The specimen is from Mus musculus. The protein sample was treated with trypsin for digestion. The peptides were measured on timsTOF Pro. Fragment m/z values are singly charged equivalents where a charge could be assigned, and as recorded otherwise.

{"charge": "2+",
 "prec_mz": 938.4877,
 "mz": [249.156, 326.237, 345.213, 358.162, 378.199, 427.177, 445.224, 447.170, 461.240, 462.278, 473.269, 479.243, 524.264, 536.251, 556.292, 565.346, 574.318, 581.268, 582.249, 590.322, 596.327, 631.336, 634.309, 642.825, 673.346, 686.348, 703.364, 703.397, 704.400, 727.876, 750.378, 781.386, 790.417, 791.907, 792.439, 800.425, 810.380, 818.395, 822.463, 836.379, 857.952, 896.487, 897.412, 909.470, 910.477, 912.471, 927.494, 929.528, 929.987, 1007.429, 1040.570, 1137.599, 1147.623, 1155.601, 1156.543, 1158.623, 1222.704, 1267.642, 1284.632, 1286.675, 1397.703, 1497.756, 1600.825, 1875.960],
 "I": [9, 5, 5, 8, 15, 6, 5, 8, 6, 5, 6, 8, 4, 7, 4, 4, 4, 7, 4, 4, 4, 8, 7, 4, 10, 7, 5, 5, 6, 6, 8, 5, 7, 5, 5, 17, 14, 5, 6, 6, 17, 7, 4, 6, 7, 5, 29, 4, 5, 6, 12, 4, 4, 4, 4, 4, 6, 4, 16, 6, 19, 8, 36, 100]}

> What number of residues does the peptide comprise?
16 residues in total.

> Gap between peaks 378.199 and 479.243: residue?
The peaks are 101.044 apart, matching threonine (T) with residue mass 101.048.

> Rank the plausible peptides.
YITTLEDLHSIENSLK
Conf.: confident

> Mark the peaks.
* 249.156 = a2
* 358.162 = internal LED
* 378.199 = b3
* 461.240 = b4-H2O
* 479.243 = b4
* 574.318 = b5-H2O
* 590.322 = y5
* 634.309 = y11-NH3++
* 642.825 = y11++
* 703.364 = b6-H2O
* 703.397 = y6
* 790.417 = y7
* 791.907 = y14-NH3++
* 800.425 = y14++
* 818.395 = b7-H2O
* 909.470 = y8-H2O
* 910.477 = y8-NH3
* 927.494 = y8
* 929.987 = p-NH3++
* 1040.570 = y9
* 1137.599 = y10-H2O
* 1155.601 = y10
* 1284.632 = y11
* 1286.675 = b11
* 1397.703 = y12
* 1875.960 = p